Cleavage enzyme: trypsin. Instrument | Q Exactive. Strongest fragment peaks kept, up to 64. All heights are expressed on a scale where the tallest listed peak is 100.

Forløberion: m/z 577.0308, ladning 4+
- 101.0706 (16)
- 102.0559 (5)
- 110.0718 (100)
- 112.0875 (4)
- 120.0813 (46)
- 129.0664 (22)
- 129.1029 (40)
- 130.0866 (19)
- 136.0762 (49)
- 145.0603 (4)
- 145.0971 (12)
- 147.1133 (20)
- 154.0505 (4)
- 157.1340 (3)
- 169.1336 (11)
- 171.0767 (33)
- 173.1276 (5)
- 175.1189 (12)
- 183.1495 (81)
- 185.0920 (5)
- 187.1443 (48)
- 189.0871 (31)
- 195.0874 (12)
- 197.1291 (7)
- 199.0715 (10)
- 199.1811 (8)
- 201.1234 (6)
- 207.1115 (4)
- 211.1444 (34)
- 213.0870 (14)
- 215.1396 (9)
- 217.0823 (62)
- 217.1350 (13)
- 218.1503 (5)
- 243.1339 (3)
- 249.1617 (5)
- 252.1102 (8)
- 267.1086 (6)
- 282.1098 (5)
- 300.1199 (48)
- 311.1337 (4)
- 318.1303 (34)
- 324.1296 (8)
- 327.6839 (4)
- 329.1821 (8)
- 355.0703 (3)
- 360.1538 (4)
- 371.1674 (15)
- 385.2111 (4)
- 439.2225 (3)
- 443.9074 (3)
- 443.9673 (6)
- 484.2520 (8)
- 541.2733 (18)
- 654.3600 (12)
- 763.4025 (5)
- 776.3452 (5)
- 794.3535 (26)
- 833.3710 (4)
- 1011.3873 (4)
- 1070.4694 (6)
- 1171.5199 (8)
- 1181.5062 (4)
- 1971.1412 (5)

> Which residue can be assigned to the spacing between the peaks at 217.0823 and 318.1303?
Measured gap 101.0480 versus residue mass 101.0477: a match to threonine (T).

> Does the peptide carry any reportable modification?
The answer is no.

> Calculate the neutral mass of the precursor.
2304.094 Da, found by subtracting 1.00728 from the m/z and multiplying the difference by 4.

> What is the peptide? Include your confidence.
TDTIPIIENHTDDADIGHEAK
Posterior probability: 99%
Not ruled out: none

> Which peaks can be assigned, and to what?
102.0559 imm E, 110.0718 imm H, 129.1029 y1-H2O, 130.0866 y1-NH3, 147.1133 y1, 189.0871 a2, 199.0715 b2-H2O, 201.1234 y2-NH3, 217.0823 b2, 218.1503 y2, 300.1199 b3-H2O, 318.1303 b3, 324.1296 internal-GHE, 327.6839 y6++, 329.1821 y3-H2O, 484.2520 y4, 541.2733 y5, 654.3600 y6, 776.3452 y14++, 1070.4694 y10, 1171.5199 y11

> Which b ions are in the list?
b2 and b3.

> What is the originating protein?
FeS assembly protein SufB (HMPREF9195_01180, A0AA87TEZ7, Treponema medium), residues 403 to 423.